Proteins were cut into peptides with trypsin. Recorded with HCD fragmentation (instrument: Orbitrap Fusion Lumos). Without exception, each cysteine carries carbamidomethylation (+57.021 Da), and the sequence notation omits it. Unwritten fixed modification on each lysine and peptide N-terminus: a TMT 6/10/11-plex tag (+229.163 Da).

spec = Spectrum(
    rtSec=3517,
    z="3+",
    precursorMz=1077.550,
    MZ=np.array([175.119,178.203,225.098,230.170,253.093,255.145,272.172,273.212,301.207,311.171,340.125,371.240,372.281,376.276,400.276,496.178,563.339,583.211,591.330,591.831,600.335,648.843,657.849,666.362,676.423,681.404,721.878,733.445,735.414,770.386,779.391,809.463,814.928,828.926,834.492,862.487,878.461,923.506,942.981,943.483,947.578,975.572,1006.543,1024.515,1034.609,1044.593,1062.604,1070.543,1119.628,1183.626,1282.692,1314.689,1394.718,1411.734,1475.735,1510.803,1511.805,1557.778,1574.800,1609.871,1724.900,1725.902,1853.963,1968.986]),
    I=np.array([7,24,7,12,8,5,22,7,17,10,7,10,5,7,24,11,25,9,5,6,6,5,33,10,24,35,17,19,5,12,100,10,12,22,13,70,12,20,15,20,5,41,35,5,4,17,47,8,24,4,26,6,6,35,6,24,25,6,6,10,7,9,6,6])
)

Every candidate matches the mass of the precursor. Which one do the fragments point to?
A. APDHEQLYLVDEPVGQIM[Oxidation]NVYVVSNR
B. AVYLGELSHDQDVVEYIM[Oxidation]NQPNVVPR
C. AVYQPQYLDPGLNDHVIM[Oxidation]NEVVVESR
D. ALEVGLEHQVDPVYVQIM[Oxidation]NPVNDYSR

B. Ion matches (b and y): 6 for A, 28 for B, 4 for C and 2 for D.

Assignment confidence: firm
Ion assignments: 175.119 = y1, 272.172 = y2, 371.240 = y3, 681.404 = y6, 809.463 = y7, 923.506 = y8, 1070.543 = y9, 1183.626 = y10, 1475.735 = y12, 1574.800 = y13, 301.207 = b1, 400.276 = b2, 563.339 = b3, 676.423 = b4, 733.445 = b5, 862.487 = b6, 975.572 = b7, 1062.604 = b8, 600.335 = b9^2, 1314.689 = b10, 657.849 = b10^2, 721.878 = b11^2, 1557.778 = b12, 779.391 = b12^2, 828.926 = b13^2, 878.461 = b14^2, 942.981 = b15^2, 1024.515 = b16^2, 255.145 = y2-NH3, 1006.543 = y9-CH4SO, 1119.628 = y10-CH4SO, 1282.692 = y11-CH4SO, 1411.734 = y12-CH4SO, 1510.803 = y13-CH4SO, 1609.871 = y14-CH4SO, 1724.900 = y15-CH4SO, 1044.593 = b8-H2O, 591.330 = b9-H2O^2, 648.843 = b10-H2O^2, 770.386 = b12-H2O^2, 273.212 = a1, 372.281 = a2, 834.492 = a6, 947.578 = a7, 1034.609 = a8, 225.098 = int(SH), 253.093 = int(HD), 311.171 = int(PNV), 340.125 = int(SHD), 496.178 = int(HDQD), 230.170 = cleaved tag, 591.831 = b9-H2O^2 iso1, 943.483 = b15^2 iso1, 1511.805 = y13-CH4SO iso1, 1725.902 = y15-CH4SO iso1